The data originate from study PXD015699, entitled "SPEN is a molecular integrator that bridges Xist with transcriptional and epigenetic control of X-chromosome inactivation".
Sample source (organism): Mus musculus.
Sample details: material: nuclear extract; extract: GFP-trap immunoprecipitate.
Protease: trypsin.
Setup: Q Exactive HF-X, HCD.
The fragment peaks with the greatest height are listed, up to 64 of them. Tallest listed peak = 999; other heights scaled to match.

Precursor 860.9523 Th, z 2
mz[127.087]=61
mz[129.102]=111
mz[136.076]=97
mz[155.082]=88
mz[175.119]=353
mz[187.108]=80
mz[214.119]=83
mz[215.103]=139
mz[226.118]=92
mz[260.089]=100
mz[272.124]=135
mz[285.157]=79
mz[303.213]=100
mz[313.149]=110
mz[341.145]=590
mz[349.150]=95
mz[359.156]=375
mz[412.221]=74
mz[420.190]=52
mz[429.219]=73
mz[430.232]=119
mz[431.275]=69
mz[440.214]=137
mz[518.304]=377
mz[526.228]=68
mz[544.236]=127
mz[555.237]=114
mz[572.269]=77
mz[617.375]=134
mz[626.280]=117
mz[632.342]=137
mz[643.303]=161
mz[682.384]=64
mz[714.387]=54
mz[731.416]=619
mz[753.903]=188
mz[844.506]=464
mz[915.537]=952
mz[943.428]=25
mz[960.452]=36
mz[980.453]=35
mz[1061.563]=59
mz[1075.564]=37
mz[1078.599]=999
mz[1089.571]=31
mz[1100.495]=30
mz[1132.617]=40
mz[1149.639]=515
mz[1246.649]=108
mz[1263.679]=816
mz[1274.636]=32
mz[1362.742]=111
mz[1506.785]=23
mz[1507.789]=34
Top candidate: VDGSVNAYAINVSQKR
Estimated confidence: 0.99
Mods: none; Formula: C73H121N23O25; Matched intensity: 88%; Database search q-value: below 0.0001; From protein: U4/U6.U5 small nuclear ribonucleoprotein 27 kDa protein (Snrnp27, Q8K194); Residues: 120-135; Measured neutral mass: 1719.890 Da; Stretches of unproven order: V1-D2
Fragment matches:
- 136.076: Y immonium
- 175.119: y1
- 187.108: a2
- 214.119: int(VN)
- 215.103: b2
- 260.089: int(DGS)
- 272.124: b3
- 285.157: int(VNA)
- 303.213: y2
- 341.145: b4-H2O
- 349.150: int(NAY)
- 359.156: b4
- 420.190: int(NAYA)
- 431.275: y3
- 440.214: b5-H2O
- 518.304: y4
- 555.237: b6-NH3
- 572.269: b6
- 617.375: y5
- 626.280: b7-NH3
- 632.342: y11++
- 643.303: b7
- 714.387: y6-NH3
- 731.416: y6
- 753.903: y14++
- 844.506: y7
- 915.537: y8
- 1061.563: y9-NH3
- 1078.599: y9
- 1132.617: y10-NH3
- 1149.639: y10
- 1246.649: y11-NH3
- 1263.679: y11
- 1362.742: y12
- 1506.785: y14
- 1507.789: y14 iso1